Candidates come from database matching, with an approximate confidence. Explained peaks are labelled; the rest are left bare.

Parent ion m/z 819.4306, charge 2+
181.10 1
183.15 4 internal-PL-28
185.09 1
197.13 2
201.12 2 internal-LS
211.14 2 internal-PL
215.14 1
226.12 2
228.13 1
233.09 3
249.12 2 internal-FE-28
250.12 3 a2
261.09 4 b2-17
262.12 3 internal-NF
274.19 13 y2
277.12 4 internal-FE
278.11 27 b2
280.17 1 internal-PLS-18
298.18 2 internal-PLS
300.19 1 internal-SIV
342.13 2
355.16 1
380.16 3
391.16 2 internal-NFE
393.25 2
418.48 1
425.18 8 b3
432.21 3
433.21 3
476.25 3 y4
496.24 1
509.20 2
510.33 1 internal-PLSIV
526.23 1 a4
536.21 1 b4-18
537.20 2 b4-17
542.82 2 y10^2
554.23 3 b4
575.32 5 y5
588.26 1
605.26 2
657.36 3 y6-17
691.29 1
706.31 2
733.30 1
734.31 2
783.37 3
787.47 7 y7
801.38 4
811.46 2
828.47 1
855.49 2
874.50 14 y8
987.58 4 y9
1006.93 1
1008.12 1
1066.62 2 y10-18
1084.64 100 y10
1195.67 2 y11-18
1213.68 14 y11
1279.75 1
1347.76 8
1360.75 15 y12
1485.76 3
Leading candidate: YNFEPLSIVVSDVR 99%
Mods: none
Monoisotopic mass: 1636.8461 Da
Mass error: +0.4 ppm
Bond coverage: 9 of 13
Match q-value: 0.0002
Source protein: ER-derived vesicles protein ERV41 (ERV41, Q04651)
Location: 283-296
Taxon: Saccharomyces cerevisiae
Measured neutral mass: 1636.847 Da
Residues whose order the peaks leave open: Y1-N2, I8-V9, S11-D12, V13-R14

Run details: Species sampled: Saccharomyces cerevisiae. The sample: material: affinity pull-down eluate. Proteins were proteolysed with trypsin. Which instrument? Orbitrap Fusion Lumos. Where isotope peaks gave a fragment's charge, it was converted to its singly charged m/z.